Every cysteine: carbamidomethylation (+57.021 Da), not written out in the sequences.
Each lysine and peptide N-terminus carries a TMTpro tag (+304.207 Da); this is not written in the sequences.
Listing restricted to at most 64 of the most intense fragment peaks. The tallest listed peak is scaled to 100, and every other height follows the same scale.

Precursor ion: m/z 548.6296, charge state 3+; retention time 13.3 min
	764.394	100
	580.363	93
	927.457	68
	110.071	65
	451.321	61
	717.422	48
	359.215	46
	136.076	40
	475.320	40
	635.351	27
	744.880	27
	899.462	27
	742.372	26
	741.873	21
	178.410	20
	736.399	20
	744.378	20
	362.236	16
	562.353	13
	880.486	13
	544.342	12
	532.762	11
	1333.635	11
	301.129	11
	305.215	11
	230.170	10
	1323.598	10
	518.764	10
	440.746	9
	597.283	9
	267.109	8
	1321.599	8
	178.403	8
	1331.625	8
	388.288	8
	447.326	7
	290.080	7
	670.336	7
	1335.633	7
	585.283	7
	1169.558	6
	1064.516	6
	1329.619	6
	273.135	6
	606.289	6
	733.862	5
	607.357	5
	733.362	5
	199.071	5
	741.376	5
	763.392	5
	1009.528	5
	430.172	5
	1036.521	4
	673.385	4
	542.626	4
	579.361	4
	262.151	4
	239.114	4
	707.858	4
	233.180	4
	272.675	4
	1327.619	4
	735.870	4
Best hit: GICEYHEK
Conf.: very strong, 99%
Mods: only the fixed ones
Formula: C60[13C]14H116N14[15N]4O21S
Calculated mass: 1642.8634 Da
Mass error: +2.2 ppm
Explained intensity: 74%
Bonds covered: 7 of 7
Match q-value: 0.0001
Organism: Homo sapiens
Explained peaks: 110.071 immonium H | 136.076 immonium Y | 239.114 internal HE-CO | 267.109 internal HE | 273.135 internal YH-CO | 290.080 internal CE | 301.129 internal YH | 305.215 whole tag | 359.215 y3++ | 362.236 b1+ | 430.172 internal EYH | 440.746 y4++ | 447.326 a2+ | 451.321 y1+ | 475.320 b2+ | 532.762 b6++ | 542.626 parent-H2O+++ | 562.353 y2-H2O+ | 580.363 y2+ | 585.283 y6++ | 597.283 b7++ | 607.357 a3+ | 635.351 b3+ | 717.422 y3+ | 736.399 a4+ | 764.394 b4+ | 880.486 y4+ | 899.462 a5+ | 927.457 b5+ | 1009.528 y5+ | 1036.521 a6+ | 1064.516 b6+ | 1169.558 y6+

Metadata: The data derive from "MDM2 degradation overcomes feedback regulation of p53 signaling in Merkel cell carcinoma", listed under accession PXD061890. Material from Homo sapiens was analysed. Digest: trypsin. MS2 spectra: HCD, acquired on Orbitrap Fusion Lumos.